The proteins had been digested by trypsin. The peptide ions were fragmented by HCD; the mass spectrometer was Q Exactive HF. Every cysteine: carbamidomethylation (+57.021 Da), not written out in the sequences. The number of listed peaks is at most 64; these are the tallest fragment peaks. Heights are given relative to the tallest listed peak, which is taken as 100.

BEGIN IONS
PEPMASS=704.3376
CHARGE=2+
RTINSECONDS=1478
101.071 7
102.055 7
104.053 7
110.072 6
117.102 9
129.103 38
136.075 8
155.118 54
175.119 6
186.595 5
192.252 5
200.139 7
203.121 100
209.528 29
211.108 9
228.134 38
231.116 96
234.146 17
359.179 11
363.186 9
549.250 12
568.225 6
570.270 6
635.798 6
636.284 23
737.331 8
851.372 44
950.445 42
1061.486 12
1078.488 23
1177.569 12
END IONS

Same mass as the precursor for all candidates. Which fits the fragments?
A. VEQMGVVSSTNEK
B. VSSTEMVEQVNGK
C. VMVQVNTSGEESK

Option: C; peptide: VMVQVNTSGEESK. Matches among the b and y ions: 0 for A, 0 for B and 10 for C.

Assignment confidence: near certain
Explained peaks: 203.121 = a2+ | 231.116 = b2+ | 851.372 = y8+ | 950.445 = y9+ | 129.103 = y1-H2O+ | 228.134 = internal VQ | 636.284 = y6+ | 1078.488 = y10+ | 234.146 = y2+ | 1177.569 = y11+ | 1061.486 = y10-NH3+ | 549.250 = y5+ | 363.186 = y3+ | 737.331 = y7+ | 101.071 = immonium Q | 102.055 = immonium E | 200.139 = internal VQ-CO | 104.053 = immonium M